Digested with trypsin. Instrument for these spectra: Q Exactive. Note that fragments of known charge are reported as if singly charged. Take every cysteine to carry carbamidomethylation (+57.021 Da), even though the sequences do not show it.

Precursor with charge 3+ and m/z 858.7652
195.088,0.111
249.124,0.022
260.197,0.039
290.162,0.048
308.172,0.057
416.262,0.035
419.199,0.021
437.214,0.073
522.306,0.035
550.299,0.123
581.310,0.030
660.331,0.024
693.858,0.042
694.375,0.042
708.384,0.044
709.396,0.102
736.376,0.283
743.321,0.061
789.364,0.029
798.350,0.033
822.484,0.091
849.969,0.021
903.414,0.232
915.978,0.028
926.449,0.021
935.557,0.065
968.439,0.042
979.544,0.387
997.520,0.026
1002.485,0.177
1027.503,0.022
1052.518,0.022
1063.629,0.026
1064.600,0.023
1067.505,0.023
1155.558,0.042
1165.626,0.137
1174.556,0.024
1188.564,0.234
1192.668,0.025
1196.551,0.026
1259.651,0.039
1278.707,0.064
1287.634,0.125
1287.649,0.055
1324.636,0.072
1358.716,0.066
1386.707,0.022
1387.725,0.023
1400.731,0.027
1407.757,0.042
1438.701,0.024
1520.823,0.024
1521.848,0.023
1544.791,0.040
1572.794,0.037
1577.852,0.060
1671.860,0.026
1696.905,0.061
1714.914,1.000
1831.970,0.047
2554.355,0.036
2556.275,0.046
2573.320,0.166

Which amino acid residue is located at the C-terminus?
Arginine (R).

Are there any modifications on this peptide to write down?
No, none.

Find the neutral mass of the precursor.
Neutral mass = 3 × (m/z − 1.00728) = 2573.274 Da.

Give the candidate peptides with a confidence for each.
GIFHNNDKTFLVWVNEEDQLR (0.95)

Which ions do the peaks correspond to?
416.262 is y3 | 660.331 is y5 | 693.858 is b12++ | 789.364 is y6 | 798.350 is b7 | 903.414 is y7 | 926.449 is b8 | 1002.485 is y8 | 1027.503 is b9 | 1174.556 is b10 | 1188.564 is y9 | 1259.651 is a11 | 1287.634 is y10 | 1287.649 is b11 | 1358.716 is a12 | 1386.707 is b12 | 1400.731 is y11 | 1544.791 is a13 | 1572.794 is b13 | 1671.860 is b14

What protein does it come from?
Three-domain arginine kinase (I0FXI8), residues 229 to 249; the same sequence is also encoded elsewhere (other genes: 2).

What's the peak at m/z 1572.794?
The peak at m/z 1572.794 comes from b13, that is, the first 13 residues (GIFHNNDKTFLVW), charge 1+.

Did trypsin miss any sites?
Missed after K8; count 1.